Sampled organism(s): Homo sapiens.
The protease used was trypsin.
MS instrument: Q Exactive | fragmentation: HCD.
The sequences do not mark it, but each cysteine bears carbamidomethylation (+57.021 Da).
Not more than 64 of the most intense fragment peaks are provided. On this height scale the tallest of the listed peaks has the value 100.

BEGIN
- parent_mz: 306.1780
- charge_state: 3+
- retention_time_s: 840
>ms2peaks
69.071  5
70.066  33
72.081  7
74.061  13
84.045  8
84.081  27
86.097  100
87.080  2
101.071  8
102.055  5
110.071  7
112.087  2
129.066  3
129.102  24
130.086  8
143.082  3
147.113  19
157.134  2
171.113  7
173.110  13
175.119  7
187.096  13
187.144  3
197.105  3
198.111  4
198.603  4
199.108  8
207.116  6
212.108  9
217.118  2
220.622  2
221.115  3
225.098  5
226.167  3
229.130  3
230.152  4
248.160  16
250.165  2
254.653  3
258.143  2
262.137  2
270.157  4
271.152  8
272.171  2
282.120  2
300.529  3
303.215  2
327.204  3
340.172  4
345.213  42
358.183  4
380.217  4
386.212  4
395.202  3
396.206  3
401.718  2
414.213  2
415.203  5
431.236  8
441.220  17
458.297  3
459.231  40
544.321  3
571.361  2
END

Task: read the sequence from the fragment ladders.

The precursor m/z of 306.1780 at charge 3+ translates to a neutral mass of 915.512 Da.

Reading the y ions from the C-terminus, with water plus a proton (19.018) as the start:
y1 147.113: +128.095 = K
y2 248.160: +101.047 = T
y3 345.213: +97.053 = P
y4 458.297: +113.084 = L/I
From the final y ion to the whole peptide (MH+): 458.22 = an open gap

The b ions, taken from the N-terminus, build up from a proton (1.007):
b2 271.152: +270.145 = a gap that fits N + R (order open)
b3 358.183: +87.031 = S
b4 459.231: +101.048 = T

So far the sequence reads [270.145 Da]STLPTK, with masses in place of the unread parts. Each L may be isoleucine.

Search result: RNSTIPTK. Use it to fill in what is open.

- RN: calculated 270.144, observed 270.145
Peptide mass: 915.514 Da (calculated).

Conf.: confident
Assignments:
mz,ion
147.113,y1
74.061,y1(2+)
248.160,y2
345.213,y3
173.110,y3(2+)
458.297,y4
271.152,b2
358.183,b3
459.231,b4
129.102,y1-18
130.086,y1-17
230.152,y2-18
327.204,y3-18
340.172,b3-18
441.220,b4-18
221.115,b4-18(2+)
431.236,a4
171.113,int PT-28
199.108,int PT
70.066,Imm-P
84.081,Imm-K-17
86.097,Imm-L/I
112.087,Imm-R-17